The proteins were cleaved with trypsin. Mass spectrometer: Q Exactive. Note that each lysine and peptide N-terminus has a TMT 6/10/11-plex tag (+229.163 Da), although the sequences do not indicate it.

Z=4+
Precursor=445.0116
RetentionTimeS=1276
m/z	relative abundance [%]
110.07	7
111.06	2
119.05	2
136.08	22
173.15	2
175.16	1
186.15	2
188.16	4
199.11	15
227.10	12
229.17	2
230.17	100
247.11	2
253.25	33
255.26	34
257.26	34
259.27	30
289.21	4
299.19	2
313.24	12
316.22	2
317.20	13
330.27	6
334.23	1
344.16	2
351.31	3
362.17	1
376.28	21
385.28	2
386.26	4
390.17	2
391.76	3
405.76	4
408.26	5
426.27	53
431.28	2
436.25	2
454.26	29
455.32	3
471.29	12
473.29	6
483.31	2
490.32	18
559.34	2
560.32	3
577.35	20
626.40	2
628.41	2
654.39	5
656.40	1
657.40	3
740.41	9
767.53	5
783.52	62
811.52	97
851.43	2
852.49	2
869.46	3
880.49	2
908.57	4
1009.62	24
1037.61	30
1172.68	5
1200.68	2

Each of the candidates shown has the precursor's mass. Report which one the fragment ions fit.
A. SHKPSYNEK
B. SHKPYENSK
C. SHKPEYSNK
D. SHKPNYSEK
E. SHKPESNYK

Candidate C.

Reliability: confident, 99%
Fragment ions: 110.07 imm. H | 136.08 imm. Y | 199.11 internal-PE-28 | 227.10 internal-PE | 230.17 intact tag | 289.21 a1 | 317.20 b1 | 376.28 y1 | 390.17 internal-PEY | 426.27 a2 | 436.25 b2-18 | 454.26 b2 | 455.32 internal-KP | 473.29 y2-17 | 490.32 y2 | 559.34 y3-18 | 560.32 y3-17 | 577.35 y3 | 740.41 y4 | 783.52 a3 | 811.52 b3 | 869.46 y5 | 908.57 b4 | 1009.62 a5 | 1037.61 b5 | 1172.68 a6 | 1200.68 b6